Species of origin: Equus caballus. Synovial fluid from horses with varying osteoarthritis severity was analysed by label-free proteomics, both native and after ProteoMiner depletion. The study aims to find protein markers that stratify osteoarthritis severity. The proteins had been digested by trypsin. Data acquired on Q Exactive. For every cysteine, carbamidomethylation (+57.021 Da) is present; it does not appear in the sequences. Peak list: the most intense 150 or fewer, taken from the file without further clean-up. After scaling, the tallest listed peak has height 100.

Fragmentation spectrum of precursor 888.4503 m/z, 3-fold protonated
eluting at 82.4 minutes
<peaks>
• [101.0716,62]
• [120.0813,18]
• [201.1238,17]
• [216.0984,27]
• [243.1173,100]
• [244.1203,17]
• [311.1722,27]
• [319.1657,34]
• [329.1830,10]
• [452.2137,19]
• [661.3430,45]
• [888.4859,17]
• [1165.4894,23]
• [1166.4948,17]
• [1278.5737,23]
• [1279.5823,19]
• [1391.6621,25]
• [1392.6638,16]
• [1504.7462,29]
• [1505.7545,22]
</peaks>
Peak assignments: y3 +GDK (319.1657); y5 +WR (661.3430); y9 (1165.4894); y10 +I (1278.5737); y11 +L (1391.6621); y12 +L (1504.7462); b2 +IS (201.1238); b3 +Q (329.1830); b3-H2O (311.1722); SQ internal (216.0984); imm(Q) (101.0716); y9 13C (1166.4948); y10 13C (1279.5823); y11 13C (1392.6638); y12 13C (1505.7545)
Call: ISQLTMMGPTVLLIEMEDWRGDK (confidence 90%)
Modifications: none; Precursor mass error: +4.6 ppm; Explained intensity: 70%; Bonds covered: 8 of 22; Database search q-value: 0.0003; Protein: Fibrinogen beta chain (FGB, F6PH38); Organism: Equus caballus; Neutral mass: 2662.329 Da